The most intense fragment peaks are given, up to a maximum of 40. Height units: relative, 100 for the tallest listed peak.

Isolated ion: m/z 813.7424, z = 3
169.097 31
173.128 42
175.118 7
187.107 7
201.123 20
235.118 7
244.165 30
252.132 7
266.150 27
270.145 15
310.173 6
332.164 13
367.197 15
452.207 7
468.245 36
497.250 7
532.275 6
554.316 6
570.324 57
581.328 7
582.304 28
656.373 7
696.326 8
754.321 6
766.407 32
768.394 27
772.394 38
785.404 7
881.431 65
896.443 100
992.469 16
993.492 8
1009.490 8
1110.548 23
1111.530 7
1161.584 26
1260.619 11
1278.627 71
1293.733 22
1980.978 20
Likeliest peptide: SIMIHWQPPAPATQN[+0.9840]GQITGYK
Reliability: 0.99
Other possibilities: none
Mods: deamidation on N15
Molecular formula: C110H167N29O32S
Calculated monoisotopic mass: 2438.2053 Da
Error: +0.0 ppm
Matched intensity: 77%
Cleavages seen: 15 of 21
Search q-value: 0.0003
Neutral mass: 2438.205 Da
Residues the ladder does not order: S1-I2, I4-H5, P9-A10, P11-A12, G16-Q17, Y21-K22
Peak assignments: 169.097 PA internal; 173.128 a2; 201.123 b2; 252.132 PAT-H2O internal; 266.150 PPA internal; 270.145 PAT internal; 310.173 y2; 332.164 b3; 367.197 y3; 468.245 y4; 497.250 b8++; 581.328 y5; 582.304 b5; 766.407 y7; 768.394 b6; 772.394 y15++; 881.431 y8; 896.443 b7; 992.469 y9-NH3; 993.492 b8; 1009.490 y9; 1110.548 y10; 1111.530 y20-NH3++; 1161.584 b10; 1260.619 y12-H2O; 1278.627 y12

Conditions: Material from Homo sapiens was analysed. Sample conditions: material: cerebrospinal fluid. Protein digestion was performed with trypsin. Source instrument: Q Exactive. These are deconvoluted peaks, so an ion of higher charge, the precursor included, can appear at its 1+ m/z.